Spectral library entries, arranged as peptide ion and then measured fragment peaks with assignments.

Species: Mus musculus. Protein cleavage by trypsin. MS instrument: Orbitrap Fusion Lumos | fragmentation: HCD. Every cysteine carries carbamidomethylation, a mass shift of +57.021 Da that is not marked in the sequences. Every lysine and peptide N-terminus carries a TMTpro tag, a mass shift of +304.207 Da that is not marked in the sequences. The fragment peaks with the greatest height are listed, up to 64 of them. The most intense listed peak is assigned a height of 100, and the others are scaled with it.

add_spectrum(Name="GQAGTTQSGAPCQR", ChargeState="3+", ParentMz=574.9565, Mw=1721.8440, data={101.071: (9.7, "Q immonium"), 119.082: 6.8, 141.066: 6.2, 167.082: 6.7, 175.119: (20.3, "y1"), 178.256: 5.8, 185.092: 16.1, 198.088: (7.1, "int(QS-H2O)"), 199.071: 4.1, 212.103: (8.8, "int(TQ-H2O)"), 216.098: (5.9, "int(QS)"), 224.103: 9.5, 230.114: (16.5, "int(TQ)"), 245.651: 6.8, 258.091: (7.3, "int(PC)"), 280.634: (28.3, "y4^2+"), 281.170: 16.3, 286.151: (4.5, "y2-NH3"), 295.141: 7.5, 299.136: 6.1, 303.179: (7.1, "y2"), 309.680: 10.3, 337.202: 8.8, 351.200: 10.5, 360.204: 6.0, 362.236: (14.7, "b1"), 378.720: 6.0, 379.215: 5.0, 379.263: 8.0, 386.150: (6.6, "int(PCQ)"), 387.726: 15.7, 392.718: 28.1, 401.231: 12.6, 401.723: 28.4, 410.235: 4.2, 443.204: (8.4, "y8-H2O^2+"), 456.748: 8.3, 462.300: (7.8, "a2"), 463.209: (11.3, "y3"), 465.753: 4.0, 490.295: (77.3, "b2"), 521.283: 7.0, 533.337: (9.8, "a3"), 543.235: (26.4, "y4-NH3"), 557.609: 4.8, 560.262: (95.7, "y4"), 561.333: (50.3, "b3"), 618.354: (69.5, "b4"), 631.299: (14.7, "y5"), 671.367: 5.5, 675.369: 6.2, 688.321: (74.8, "y6"), 691.408: (9.9, "a5"), 701.392: (21.4, "b5-H2O"), 719.402: (36.5, "b5"), 757.344: (4.5, "y7-H2O"), 775.353: (100.0, "y7"), 802.439: (11.9, "b6-H2O"), 820.452: (12.4, "b6"), 868.377: 4.9, 885.402: (7.1, "y8-H2O"), 886.388: (20.4, "y8-NH3"), 903.412: (32.3, "y8"), 1004.461: (8.8, "y9")})
Probability: 99%

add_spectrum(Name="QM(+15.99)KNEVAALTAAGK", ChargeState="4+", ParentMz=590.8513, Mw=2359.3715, data={143.082: (3.8, "int(AA)"), 145.097: (6.0, "int(TA-CO)"), 173.092: (6.4, "int(TA)"), 178.256: 3.6, 197.129: (8.4, "int(LT-H2O)"), 215.139: (3.9, "int(LT)"), 230.170: 8.6, 244.093: (6.6, "int(NE)"), 268.166: 10.7, 290.658: 4.7, 305.215: (6.1, "cleaved tag"), 338.209: 3.6, 339.203: 5.1, 376.223: 9.4, 376.557: 10.7, 388.288: 5.8, 397.905: 4.6, 413.563: 4.0, 413.896: 5.5, 419.237: 45.5, 419.572: 47.2, 433.274: (10.8, "b1"), 437.256: 10.9, 442.928: 4.1, 443.263: 7.6, 446.921: 3.9, 451.321: (23.0, "y1"), 452.261: 13.2, 452.594: 19.5, 475.939: 8.6, 476.274: 11.7, 506.810: (31.6, "b3^2+"), 508.342: (100.0, "y2"), 542.754: 7.8, 558.342: 3.7, 563.831: (12.8, "b4^2+"), 571.330: 4.2, 579.380: (63.0, "y3"), 579.674: 5.3, 596.354: 8.6, 628.353: (50.1, "b5^2+"), 628.854: (58.6, "b5^2+ M+1"), 645.888: 7.7, 646.390: 9.6, 650.416: (24.3, "y4"), 663.890: 3.5, 664.391: 5.1, 677.887: (23.9, "b6^2+"), 678.389: (33.7, "b6^2+ M+1"), 681.407: 12.2, 681.908: 16.2, 713.406: (36.3, "b7^2+"), 713.907: (54.7, "b7^2+ M+1"), 716.925: 11.8, 717.427: 19.2, 748.924: (43.1, "b8^2+"), 749.426: (73.9, "b8^2+ M+1"), 751.465: (15.5, "y5"), 773.969: 4.0, 805.466: (4.7, "b9^2+"), 805.968: 10.1, 815.486: 5.1, 846.985: (5.5, "b10-H2O^2+"), 847.486: 13.0})
Probability: 99%